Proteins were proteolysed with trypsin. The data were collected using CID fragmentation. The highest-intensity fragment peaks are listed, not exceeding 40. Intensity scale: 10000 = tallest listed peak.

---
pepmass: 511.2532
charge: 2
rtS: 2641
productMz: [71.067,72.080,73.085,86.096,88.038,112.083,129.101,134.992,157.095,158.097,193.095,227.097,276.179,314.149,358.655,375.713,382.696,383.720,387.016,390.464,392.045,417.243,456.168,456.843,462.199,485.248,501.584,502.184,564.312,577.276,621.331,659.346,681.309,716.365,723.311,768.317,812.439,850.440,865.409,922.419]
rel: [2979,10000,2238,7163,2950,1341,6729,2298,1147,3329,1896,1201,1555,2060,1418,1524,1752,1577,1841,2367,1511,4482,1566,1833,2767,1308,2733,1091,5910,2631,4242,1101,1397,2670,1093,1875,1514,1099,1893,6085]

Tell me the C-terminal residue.
That is glutamate (E).

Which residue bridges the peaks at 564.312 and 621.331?
The peaks are 57.019 apart, matching glycine (G) with residue mass 57.021.

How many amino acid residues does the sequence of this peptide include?
A total of 9 residues.

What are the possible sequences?
VGDEGFLRE (99%)

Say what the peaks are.
immonium V = 72.08 | immonium L/I = 86.10 | immonium D = 88.04 | a(2) = 129.10 | b(2) = 157.10 | y(3) = 417.24 | y(4) = 564.31 | y(5) = 621.33 | y(7) = 865.41 | y(8) = 922.42